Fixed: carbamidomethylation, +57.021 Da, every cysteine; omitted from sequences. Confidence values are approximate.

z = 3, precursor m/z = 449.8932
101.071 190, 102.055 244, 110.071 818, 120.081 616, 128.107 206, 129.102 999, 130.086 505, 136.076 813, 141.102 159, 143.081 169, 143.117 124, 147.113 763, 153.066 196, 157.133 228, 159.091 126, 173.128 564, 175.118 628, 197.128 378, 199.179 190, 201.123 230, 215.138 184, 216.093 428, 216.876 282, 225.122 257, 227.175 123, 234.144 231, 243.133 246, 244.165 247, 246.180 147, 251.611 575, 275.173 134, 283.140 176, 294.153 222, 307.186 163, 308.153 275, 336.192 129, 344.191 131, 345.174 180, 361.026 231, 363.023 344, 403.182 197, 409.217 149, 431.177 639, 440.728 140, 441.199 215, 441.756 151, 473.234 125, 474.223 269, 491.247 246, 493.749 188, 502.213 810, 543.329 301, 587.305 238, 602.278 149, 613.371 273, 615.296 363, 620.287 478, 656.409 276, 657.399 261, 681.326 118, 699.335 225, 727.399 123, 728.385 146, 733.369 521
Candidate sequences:
1. RDHALLEEQSK with a sodium ion in place of a proton (+21.982 Da) (unlocalised)	fairly high
From protein: Alpha-actinin-4 (Actn4, P57780)
Position in protein: 634-644
Taxon: Mus musculus
Precursor neutral mass: 1346.658 Da
Matched peaks:
101.071 → Q immonium
102.055 → E immonium
110.071 → H immonium
129.102 → y_1-H2O
130.086 → y_1-NH3
147.113 → y_1
199.179 → int LL-CO
215.138 → int LE-CO
216.093 → b_3^2
225.122 → int LE-H2O
227.175 → int LL
234.144 → y_2
243.133 → int LE
251.611 → b_4^2
308.153 → b_5^2
344.191 → y_3-H2O
345.174 → y_3-NH3
403.182 → a_3
431.177 → b_3
473.234 → y_4-H2O
474.223 → y_4-NH3
491.247 → y_4
502.213 → b_4
587.305 → a_5
602.278 → y_5-H2O
615.296 → b_5
620.287 → y_5
728.385 → b_6
733.369 → y_6

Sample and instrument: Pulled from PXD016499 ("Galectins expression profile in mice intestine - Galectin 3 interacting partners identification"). The material is from Mus musculus. Peptides were generated by digestion with trypsin. Fragmentation mode: HCD.